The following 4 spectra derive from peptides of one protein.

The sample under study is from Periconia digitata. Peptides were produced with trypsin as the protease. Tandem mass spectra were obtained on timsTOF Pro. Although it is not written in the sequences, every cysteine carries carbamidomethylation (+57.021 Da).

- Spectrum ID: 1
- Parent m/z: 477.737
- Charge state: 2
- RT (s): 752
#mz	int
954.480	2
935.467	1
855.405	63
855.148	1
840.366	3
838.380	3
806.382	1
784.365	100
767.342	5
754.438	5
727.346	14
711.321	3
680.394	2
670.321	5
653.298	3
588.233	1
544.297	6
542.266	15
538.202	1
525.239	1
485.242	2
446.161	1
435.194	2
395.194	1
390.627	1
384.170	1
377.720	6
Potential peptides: {"VAGGQGYFR": "99%"}
Labelled peaks:
y3	485.24
y4	542.27
y5	670.32
y6	727.35
y7	784.37
y8	855.41
y4-NH3	525.24
y5-NH3	653.30
y7-NH3	767.34
y7-NH3++	384.17
y8-NH3	838.38
b5-H2O	395.19

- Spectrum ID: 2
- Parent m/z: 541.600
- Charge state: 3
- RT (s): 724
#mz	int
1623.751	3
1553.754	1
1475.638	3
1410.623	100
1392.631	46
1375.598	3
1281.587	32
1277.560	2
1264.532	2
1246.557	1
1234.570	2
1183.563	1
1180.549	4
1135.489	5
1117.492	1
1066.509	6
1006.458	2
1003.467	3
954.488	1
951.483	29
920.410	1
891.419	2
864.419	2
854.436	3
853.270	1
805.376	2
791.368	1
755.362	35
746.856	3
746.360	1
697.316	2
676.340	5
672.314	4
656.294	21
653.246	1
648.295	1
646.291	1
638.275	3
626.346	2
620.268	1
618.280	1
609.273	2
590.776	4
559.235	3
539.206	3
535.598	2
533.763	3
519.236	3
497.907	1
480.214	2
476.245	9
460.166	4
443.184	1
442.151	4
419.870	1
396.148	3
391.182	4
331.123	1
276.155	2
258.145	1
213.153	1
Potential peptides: {"IVETNDPVVHQDEK": "99%"}
Labelled peaks:
y2	276.16
y3	391.18
y4	519.24
y5	656.29
y6	755.36
y7	854.44
y8	951.48
y8++	476.25
y9	1066.51
y9++	533.76
y10	1180.55
y10++	590.78
y11	1281.59
b6	672.31
y2-H2O	258.15
y12-H2O	1392.63
y12-NH3++	697.32
p-H2O+++	535.60
internal TND	331.12
internal ETND	460.17
internal VHQD	480.21
internal PVVHQD	676.34

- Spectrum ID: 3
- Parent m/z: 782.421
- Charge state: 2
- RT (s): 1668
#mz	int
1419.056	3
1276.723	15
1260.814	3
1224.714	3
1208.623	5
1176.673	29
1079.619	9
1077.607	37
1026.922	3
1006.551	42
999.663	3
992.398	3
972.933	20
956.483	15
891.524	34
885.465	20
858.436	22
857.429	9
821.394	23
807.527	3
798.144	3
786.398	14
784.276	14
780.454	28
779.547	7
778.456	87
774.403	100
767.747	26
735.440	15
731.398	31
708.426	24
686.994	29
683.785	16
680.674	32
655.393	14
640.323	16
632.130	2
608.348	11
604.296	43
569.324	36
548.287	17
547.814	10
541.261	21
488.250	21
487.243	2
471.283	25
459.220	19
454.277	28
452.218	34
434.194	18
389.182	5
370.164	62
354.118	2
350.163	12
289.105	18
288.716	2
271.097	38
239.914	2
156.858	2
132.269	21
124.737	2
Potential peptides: {"NSSVVADIAVHNPLK": "99%"}
Labelled peaks:
y4	471.28
y5	608.35
y7	778.46
y8	891.52
y9	1006.55
y10	1077.61
y11	1176.67
b5	487.24
b8	786.40
b9	857.43
b10	956.48
b12++	604.30
b3-H2O	271.10
b4-H2O	370.16
b6-NH3	541.26

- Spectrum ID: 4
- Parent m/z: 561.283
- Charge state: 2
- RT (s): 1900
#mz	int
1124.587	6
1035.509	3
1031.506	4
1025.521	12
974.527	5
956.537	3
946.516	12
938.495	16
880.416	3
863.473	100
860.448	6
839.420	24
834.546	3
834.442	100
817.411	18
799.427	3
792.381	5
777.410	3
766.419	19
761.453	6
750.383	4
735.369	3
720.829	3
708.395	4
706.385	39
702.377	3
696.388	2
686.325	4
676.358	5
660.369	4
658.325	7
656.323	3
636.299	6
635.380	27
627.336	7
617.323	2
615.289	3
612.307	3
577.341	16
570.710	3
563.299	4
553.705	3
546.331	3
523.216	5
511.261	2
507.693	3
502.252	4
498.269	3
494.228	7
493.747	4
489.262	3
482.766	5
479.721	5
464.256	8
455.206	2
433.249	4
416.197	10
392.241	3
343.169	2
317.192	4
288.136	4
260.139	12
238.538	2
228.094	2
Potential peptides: {"TWQELFAAR": "99%"}
Labelled peaks:
y3	317.19
y4	464.26
y5	577.34
y6	706.39
y7	834.44
b2	288.14
b3	416.20
b5	658.33
y7-NH3	817.41
y8-NH3++	502.25
a2	260.14

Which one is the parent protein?
Major facilitator superfamily (MFS) profile domain-containing protein (PDIGIT_LOCUS361, A0A9W4U451).

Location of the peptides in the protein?
IVETNDPVVHQDEK (198-211), NSSVVADIAVHNPLK (236-250), TWQELFAAR (414-422), VAGGQGYFR (550-558).

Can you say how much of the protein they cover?
They cover 6% of the protein, 47 of its 829 residues.